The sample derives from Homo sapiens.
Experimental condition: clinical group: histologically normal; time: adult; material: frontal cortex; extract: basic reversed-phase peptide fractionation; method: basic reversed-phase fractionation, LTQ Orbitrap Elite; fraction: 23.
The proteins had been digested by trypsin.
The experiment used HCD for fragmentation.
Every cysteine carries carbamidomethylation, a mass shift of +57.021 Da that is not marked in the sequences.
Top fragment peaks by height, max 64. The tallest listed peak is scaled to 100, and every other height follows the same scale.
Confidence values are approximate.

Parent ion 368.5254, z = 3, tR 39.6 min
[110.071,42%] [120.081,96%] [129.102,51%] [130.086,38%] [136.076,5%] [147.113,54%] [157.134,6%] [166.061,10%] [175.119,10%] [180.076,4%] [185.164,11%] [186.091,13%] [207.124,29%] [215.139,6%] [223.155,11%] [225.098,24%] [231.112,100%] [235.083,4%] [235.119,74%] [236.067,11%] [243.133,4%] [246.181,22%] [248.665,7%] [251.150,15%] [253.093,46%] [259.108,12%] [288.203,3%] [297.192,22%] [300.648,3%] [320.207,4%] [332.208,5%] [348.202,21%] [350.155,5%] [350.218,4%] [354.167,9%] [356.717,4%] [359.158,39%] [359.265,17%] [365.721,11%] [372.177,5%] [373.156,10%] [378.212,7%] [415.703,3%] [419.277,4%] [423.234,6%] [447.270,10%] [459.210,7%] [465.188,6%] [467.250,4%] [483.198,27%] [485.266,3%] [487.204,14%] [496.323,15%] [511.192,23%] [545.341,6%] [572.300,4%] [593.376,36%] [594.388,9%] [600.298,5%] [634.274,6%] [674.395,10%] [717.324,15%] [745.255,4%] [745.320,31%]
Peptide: [Gln->pyro-Glu]-QFDHPHIVK - 0.99
Mods: cyclisation to pyroglutamate on the N-terminus | Molecular formula: C52H74N14O13 | Monoisotopic mass: 1102.5560 Da | Mass error: -1.5 ppm | Matched intensity: 75% | Cleavages seen: 7 of 8 | Protein: Focal adhesion kinase 1 (PTK2, Q05397) | Protein positions: 477-485 | Observed mass: 1102.554 Da | Residues the ladder does not order: Q1-F2
Labelled peaks:
147.113: y1
246.181: y2
359.265: y3
496.323: y4
248.665: y4++
593.376: y5
297.192: y5++
365.721: y6++
423.234: y7++
259.108: b2
511.192: b4
373.156: b6++
129.102: y1-H2O
130.086: y1-NH3
231.112: a2
483.198: a4
207.124: internal-HP-CO
223.155: internal-HI-CO
225.098: internal-DH-CO
235.119: internal-HP
251.150: internal-HI
253.093: internal-DH
348.202: internal-PHI
350.218: internal-HIV
372.177: internal-HPH
447.270: internal-PHIV
487.204: internal-DHPH
110.071: Imm-H
120.081: Imm-F